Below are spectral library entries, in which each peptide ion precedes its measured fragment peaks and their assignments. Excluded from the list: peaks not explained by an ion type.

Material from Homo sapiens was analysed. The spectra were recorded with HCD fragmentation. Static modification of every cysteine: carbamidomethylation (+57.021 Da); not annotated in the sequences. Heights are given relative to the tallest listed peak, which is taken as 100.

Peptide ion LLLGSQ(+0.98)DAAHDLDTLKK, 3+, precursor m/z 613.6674
110.071 2.2 immonium H,
129.102 33.1 y1-H2O+,
130.086 6.5 y1-NH3+,
147.112 13.0 y1+,
171.112 3.6 int(LG),
199.180 84.0 a2+,
215.139 4.1 int(TL),
217.081 1.5 int(SQ(+0.98)),
227.174 51.7 b2+,
242.185 2.0 int(LK),
257.196 1.7 y2-H2O+,
258.144 1.5 int(LGS),
275.206 9.9 y2+,
284.194 1.6 int(LLG),
340.257 1.3 b3+,
388.291 1.8 y3+,
389.129 1.4 int(GSQ(+0.98)D),
481.201 1.5 int(HDLD),
485.271 3.6 y8++,
489.337 10.4 y4+,
520.787 2.0 y9++,
556.306 5.4 y10++,
604.369 1.6 y5+,
607.994 1.4 prec-NH3+++,
678.338 7.1 y12++,
712.851 1.6 y13-H2O++,
717.451 6.5 y6+,
721.856 16.8 y13++,
741.362 10.1 y14-H2O++,
750.366 66.0 y14++,
797.902 8.7 y15-H2O++,
806.908 100.0 y15++,
815.442 1.4 y7-NH3+,
832.479 17.2 y7+,
863.450 11.5 y16++,
969.527 17.4 y8+,
1040.575 10.1 y9+,
1111.603 6.5 y10+
Certainty: very likely, 90%

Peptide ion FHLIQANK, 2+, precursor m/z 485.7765
110.072 29.7 immonium H,
120.081 15.1 immonium F,
129.102 26.9 y1-H2O+,
130.086 7.8 y1-NH3+,
147.113 10.3 y1+,
199.180 2.7 int(LI-CO),
200.103 1.6 int(QA),
223.155 6.3 int(HL-CO),
227.174 2.7 int(LI),
242.149 3.9 int(IQ),
244.128 4.1 y2-NH3+,
251.150 8.0 int(HL),
257.139 21.5 a2+,
261.155 12.0 y2+,
285.134 100.0 b2+,
314.144 1.4 int(QAN),
332.192 13.2 y3+,
355.235 6.1 int(LIQ),
364.234 1.5 int(HLI),
380.209 2.2 b3-H2O+,
398.218 33.9 b3+,
403.730 2.7 y7-NH3++,
412.242 50.3 y7++,
426.269 3.4 int(LIQA),
442.239 4.0 y4-H2O+,
443.225 8.6 y4-NH3+,
460.251 14.7 y4+,
476.769 1.3 prec-H2O++,
483.308 2.6 a4+,
511.302 7.7 b4+,
556.307 1.6 y5-NH3+,
573.335 30.8 y5+,
639.358 5.8 b5+,
669.394 4.7 y6-NH3+,
686.419 73.1 y6+,
710.397 7.9 b6+,
823.477 1.3 y7+
Certainty: near certain, 99%

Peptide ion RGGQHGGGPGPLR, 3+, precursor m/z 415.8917
110.072 100.0 immonium H,
112.087 6.3 immonium R-NH3,
127.087 3.8 int(GP-CO),
155.082 5.3 int(GP),
157.109 3.1 y1-H2O+,
158.092 5.3 y1-NH3+,
175.119 27.9 y1+,
195.088 3.4 int(HG),
197.104 1.4 b2-NH3+,
212.103 1.2 int(GGP),
259.633 3.7 b5-H2O++,
260.125 6.6 b5-NH3++,
268.638 39.6 b5++,
270.169 14.9 y5++,
271.151 8.7 b3+,
288.636 1.5 b6-NH3++,
297.149 33.8 b6++,
298.680 1.2 y6++,
317.146 2.3 b7-NH3++,
325.660 22.6 b7++,
345.656 2.6 b8-NH3++,
354.170 23.5 b8++,
368.229 5.6 y3-NH3+,
371.215 27.3 a4+,
382.183 3.4 b4-NH3+,
385.256 10.2 y3+,
399.210 81.4 b4+,
402.697 1.7 b9++,
409.888 1.5 prec-H2O+++,
410.216 4.2 prec-NH3+++,
422.203 2.9 b10-H2O++,
422.694 3.0 b10-NH3++,
424.230 5.8 y9++,
425.251 4.0 y4-NH3+,
431.208 23.6 b10++,
442.277 16.8 y4+,
508.275 4.3 a5+,
522.304 4.5 y5-NH3+,
536.268 5.7 b5+,
539.330 24.5 y5+,
579.325 3.6 y6-NH3+,
596.352 20.9 y6+,
636.345 2.5 y7-NH3+,
653.373 41.5 y7+,
679.339 4.2 a8+,
693.369 3.3 y8-NH3+,
707.334 8.1 b8+,
710.395 82.2 y8+,
847.456 2.7 y9+,
861.408 4.0 b10+
Certainty: near certain, 99%

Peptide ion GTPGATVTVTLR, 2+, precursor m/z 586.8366
127.087 8.6 int(PG-CO),
131.082 4.1 a2+,
155.082 50.9 int(PG),
158.093 1.7 y1-NH3+,
159.077 4.9 b2+,
173.129 3.4 int(TV-CO),
175.120 19.4 y1+,
187.145 3.0 int(TL-CO),
201.124 2.9 int(TV),
215.139 3.5 int(TL),
226.119 43.6 int(PGA),
238.119 3.7 b3-H2O+,
256.130 1.2 b3+,
271.177 1.5 y2-NH3+,
288.204 5.0 y2+,
295.141 1.2 b4-H2O+,
327.167 15.5 int(TPGA),
366.179 6.3 b5-H2O+,
372.225 3.9 y3-NH3+,
386.241 3.4 y7-H2O++,
389.251 13.6 y3+,
421.760 5.7 y8-H2O++,
426.236 7.5 int(PGATV),
467.229 1.1 b6-H2O+,
471.296 1.5 y4-NH3+,
488.321 18.1 y4+,
498.797 35.0 y10-H2O++,
507.802 60.4 y10++,
527.285 1.1 int(PGATVT),
566.294 1.0 b7-H2O+,
571.356 1.1 y5-H2O+,
577.832 5.3 prec-H2O++,
589.368 100.0 y5+,
670.427 1.2 y6-H2O+,
671.411 1.1 y6-NH3+,
688.437 66.6 y6+,
789.484 68.1 y7+,
842.514 4.8 y8-H2O+,
860.523 36.5 y8+,
899.538 9.4 y9-H2O+,
917.544 90.0 y9+,
1014.597 17.2 y10+
Certainty: near certain, 99%